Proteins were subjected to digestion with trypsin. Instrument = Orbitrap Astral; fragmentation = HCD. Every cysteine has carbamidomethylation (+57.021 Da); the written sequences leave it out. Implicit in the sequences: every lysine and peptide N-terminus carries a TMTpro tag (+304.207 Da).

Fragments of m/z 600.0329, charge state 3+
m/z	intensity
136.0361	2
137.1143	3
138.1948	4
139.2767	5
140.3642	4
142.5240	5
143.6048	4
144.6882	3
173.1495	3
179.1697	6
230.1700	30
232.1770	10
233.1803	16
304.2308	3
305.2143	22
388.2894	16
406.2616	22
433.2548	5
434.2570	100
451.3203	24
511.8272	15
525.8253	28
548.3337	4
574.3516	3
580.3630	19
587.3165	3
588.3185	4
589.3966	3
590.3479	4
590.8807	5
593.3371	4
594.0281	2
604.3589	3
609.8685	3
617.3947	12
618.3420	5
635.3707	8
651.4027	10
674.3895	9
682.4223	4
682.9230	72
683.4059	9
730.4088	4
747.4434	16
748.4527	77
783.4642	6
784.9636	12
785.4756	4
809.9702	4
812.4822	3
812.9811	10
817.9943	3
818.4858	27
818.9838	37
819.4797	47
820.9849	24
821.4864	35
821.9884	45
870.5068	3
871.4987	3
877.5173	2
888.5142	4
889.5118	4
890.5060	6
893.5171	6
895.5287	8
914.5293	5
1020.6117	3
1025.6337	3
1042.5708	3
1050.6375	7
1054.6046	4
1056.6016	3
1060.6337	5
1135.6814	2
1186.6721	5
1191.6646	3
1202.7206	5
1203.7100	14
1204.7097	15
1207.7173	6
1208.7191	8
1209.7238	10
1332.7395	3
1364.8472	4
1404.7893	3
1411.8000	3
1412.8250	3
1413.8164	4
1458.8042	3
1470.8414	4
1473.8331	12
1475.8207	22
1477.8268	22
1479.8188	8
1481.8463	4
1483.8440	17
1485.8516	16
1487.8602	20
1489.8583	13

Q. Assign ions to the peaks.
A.
ion	m/z
y1	451.3203
y2	580.3630
y3	651.4027
y4	748.4527
y5++	590.8807
y7	1364.8472
y7++	682.9230
b1	434.2570
b3	618.3420
b4	1050.6375
b4++	525.8253
b5++	574.3516
b6++	609.8685
b7++	674.3895
a1	406.2616
a3	590.3479
precursor-H2O+++	594.0281
int(PSK)	617.3947
int(PSKPAE)	914.5293
whole tag	305.2143

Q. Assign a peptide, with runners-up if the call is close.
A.
* EPSKPAEK: 0.99

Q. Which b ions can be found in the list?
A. b1, b3, b4, b5, b6 and b7.